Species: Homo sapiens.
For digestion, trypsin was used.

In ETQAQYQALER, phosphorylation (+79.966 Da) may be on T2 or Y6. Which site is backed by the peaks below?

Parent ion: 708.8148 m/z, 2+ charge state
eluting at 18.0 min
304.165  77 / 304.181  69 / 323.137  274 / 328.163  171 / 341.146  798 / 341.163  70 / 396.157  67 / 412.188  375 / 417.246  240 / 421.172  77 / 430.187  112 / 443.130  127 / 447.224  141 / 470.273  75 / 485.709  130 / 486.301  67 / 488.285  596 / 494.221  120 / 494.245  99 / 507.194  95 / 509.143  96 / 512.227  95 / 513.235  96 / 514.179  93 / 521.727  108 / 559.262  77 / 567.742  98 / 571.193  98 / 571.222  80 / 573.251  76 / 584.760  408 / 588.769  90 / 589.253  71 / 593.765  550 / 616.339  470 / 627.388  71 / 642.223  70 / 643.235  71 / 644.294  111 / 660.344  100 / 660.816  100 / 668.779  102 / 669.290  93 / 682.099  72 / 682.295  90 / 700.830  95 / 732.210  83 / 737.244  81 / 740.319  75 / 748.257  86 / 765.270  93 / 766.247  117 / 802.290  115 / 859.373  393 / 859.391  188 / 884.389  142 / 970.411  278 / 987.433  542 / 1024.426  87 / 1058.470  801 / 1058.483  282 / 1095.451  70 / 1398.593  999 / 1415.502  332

The ion evidence from y9^2+ at 593.765, y7 at 987.433 and y8 at 1058.470 matches a modified Y6 and not a modification on T2. Localized to Y6: ETQAQY[Phospho]QALER.

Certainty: high, 99%
Marked peaks:
304.17 y2
328.16 internal QAQ
341.15 b3-H2O
412.19 b4-H2O
417.25 y3
430.19 b4
470.27 y4-H2O
485.71 y7-NH3^2+
488.29 y4
494.22 y7^2+
571.19 internal QAQY[Phospho]
584.76 y9-H2O^2+
593.77 y9^2+
616.34 y5
644.29 y10^2+
859.37 y6
970.41 y7-NH3
987.43 y7
1058.47 y8
1095.45 b9-H2O